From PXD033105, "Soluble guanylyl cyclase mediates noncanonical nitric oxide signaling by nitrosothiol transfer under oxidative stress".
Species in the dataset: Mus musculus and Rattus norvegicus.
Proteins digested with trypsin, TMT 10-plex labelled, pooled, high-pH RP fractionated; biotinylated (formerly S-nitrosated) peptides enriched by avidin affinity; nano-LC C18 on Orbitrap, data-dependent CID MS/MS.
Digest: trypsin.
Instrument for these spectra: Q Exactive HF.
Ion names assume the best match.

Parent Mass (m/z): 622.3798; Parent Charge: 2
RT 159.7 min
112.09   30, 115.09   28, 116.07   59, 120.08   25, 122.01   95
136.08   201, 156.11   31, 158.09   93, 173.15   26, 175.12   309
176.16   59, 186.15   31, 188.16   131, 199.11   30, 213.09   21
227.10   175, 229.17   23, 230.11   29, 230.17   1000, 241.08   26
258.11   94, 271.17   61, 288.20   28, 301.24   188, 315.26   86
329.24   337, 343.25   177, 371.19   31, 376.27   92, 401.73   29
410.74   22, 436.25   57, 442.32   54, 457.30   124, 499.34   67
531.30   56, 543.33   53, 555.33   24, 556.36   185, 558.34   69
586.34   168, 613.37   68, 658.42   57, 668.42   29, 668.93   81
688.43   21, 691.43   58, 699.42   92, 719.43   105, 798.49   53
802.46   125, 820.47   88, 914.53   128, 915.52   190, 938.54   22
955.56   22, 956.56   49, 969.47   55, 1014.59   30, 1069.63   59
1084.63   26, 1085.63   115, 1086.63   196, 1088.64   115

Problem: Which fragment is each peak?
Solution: 175.12 y1 +R | 288.20 y2 +L | 658.42 y6 | 915.52 y8 +QE | 329.24 b1 +(+229.16)-V | 457.30 b2 +Q | 586.34 b3 +E | 699.42 b4 +I | 798.49 b5 +V | 956.56 b7 +SA | 1069.63 b8 +L | 158.09 y1-NH3 | 271.17 y2-NH3 | 938.54 b7-H2O | 301.24 a1 | 558.34 a3 | 613.37 precursor-H2O(2+) | 371.19 QEI internal | 112.09 imm R-NH3 | 230.17 tag ion

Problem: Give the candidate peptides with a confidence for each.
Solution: (+229.16)-VQEIVSALR
Conf.: 99%
Alternatives: none close

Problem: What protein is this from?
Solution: 7-methylguanosine phosphate-specific 5'-nucleotidase (Nt5c3b, Q6AYP7, Rattus norvegicus), residues 21 to 29 (not unique: other genes encoding it, 1).

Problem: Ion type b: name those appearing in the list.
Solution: b1, b2, b3, b4, b5, b7 and b8.

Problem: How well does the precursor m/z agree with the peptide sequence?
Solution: -3.9 ppm, based on a calculated m/z of 622.3822.

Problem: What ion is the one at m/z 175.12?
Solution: The peak at m/z 175.12 is the ion y1, which here means the last residue (R), charge 1+.